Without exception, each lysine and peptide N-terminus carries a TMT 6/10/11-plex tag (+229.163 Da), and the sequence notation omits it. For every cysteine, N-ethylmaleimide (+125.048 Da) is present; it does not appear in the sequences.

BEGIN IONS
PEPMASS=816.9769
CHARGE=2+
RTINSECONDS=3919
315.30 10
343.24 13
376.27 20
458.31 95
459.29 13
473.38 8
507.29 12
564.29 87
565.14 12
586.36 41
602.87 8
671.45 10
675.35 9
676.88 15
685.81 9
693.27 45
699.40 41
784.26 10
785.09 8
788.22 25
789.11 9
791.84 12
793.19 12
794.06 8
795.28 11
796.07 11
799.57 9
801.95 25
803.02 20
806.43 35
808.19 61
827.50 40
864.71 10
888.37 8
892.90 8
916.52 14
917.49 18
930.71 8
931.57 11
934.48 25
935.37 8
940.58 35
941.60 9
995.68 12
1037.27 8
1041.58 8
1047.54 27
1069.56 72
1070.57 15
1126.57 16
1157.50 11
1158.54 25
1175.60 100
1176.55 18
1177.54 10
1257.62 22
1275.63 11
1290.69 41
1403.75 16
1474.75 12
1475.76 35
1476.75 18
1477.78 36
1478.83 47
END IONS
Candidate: LDQLQLEGMK
Probability correct: 0.99
Modifications: only the fixed ones
Mass error: +4.3 ppm
Explained intensity: 67%
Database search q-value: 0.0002
Protein match: Calcium-independent phospholipase A2-gamma (Pnpla8, Q8K1N1)
Location: 721-730
Observed mass: 1631.939 Da
Order taken from the database: none
Peak annotations:
315.30 a1
343.24 b1
376.27 y1
458.31 b2
459.29 b2 iso1
507.29 y2
564.29 y3
565.14 y3 iso1
586.36 b3
671.45 a4
675.35 y4-H2O
693.27 y4
699.40 b4
806.43 y5
808.19 precursor-H2O²⁺
827.50 b5
916.52 y6-H2O
917.49 y6-NH3
934.48 y6
935.37 y6 iso1
940.58 b6
941.60 b6 iso1
1041.58 a7
1047.54 y7
1069.56 b7
1070.57 b7 iso1
1126.57 b8
1175.60 y8
1176.55 y8 iso1
1257.62 b9
1290.69 y9

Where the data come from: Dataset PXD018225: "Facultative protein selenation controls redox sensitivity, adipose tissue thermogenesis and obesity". Source organism: Mus musculus. Proteins were proteolysed with trypsin. For these measurements the instrument was LTQ Orbitrap Velos and fragmentation was done by CID. The fragment scans are low resolution (about ±0.5 m/z).